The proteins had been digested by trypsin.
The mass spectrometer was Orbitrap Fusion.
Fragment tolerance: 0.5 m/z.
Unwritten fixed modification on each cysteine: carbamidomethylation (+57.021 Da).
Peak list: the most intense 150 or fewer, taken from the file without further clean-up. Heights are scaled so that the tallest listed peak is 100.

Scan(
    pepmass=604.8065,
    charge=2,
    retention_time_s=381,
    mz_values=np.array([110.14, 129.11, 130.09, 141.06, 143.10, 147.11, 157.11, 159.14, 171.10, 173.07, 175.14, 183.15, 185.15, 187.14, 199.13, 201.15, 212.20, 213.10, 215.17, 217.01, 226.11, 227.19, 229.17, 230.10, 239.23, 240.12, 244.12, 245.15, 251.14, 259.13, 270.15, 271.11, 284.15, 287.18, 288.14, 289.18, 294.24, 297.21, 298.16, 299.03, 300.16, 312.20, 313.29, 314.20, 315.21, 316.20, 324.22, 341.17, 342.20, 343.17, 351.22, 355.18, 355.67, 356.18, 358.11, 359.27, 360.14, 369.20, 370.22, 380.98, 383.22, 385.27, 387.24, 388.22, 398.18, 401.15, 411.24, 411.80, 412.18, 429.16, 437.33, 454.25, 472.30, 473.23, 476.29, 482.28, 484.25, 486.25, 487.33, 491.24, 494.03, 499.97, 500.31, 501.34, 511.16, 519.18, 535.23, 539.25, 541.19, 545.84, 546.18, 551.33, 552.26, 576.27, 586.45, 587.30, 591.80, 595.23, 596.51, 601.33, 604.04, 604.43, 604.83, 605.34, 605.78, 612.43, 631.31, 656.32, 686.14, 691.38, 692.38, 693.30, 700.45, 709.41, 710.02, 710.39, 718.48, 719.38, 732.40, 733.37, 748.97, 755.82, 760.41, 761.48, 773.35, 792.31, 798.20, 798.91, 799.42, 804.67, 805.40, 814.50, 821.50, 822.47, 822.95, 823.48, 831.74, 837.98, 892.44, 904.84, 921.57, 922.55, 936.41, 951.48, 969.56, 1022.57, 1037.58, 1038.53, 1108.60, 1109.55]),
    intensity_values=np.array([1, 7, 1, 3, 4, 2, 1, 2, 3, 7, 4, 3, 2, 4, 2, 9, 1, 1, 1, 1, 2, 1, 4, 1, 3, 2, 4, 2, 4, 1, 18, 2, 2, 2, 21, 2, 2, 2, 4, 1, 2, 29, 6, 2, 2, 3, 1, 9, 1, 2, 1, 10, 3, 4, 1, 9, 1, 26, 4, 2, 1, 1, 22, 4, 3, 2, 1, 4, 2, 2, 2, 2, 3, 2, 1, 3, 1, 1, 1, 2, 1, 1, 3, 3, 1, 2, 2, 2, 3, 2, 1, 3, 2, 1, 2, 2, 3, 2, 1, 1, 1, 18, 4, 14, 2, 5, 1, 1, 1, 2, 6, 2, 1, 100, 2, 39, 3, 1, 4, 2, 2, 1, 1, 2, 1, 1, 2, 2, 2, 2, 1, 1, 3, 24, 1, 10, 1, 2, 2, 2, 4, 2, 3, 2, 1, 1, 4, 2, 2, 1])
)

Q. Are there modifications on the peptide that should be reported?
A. No, none.

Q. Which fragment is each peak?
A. 175.14 y1 +R; 312.20 y2 +H; 541.19 y4 +ND; 612.43 y5 +A; 709.41 y6 +P; 355.18 y6++; 822.47 y7 +I; 411.80 y7++; 921.57 y8 +V; 187.14 b2 +AD; 288.14 b3 +T; 387.24 b4 +V; 500.31 b5 +I; 691.38 y6-H2O; 692.38 y6-NH3; 270.15 b3-H2O; 369.20 b4-H2O; 482.28 b5-H2O; 359.27 a4; 472.30 a5; 388.22 b4 13C; 693.30 y6-NH3 13C; 922.55 y8 13C

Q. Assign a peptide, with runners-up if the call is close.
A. ADTVIPANDHR (0.99)

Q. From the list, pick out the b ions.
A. b2, b3, b4 and b5.

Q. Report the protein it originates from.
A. Aldo/keto reductase (Nmar_0514, A9A1Z7), residues 227 to 237.

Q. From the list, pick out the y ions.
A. y1, y2, y4, y5, y6, y7 and y8.

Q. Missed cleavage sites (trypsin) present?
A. None were missed.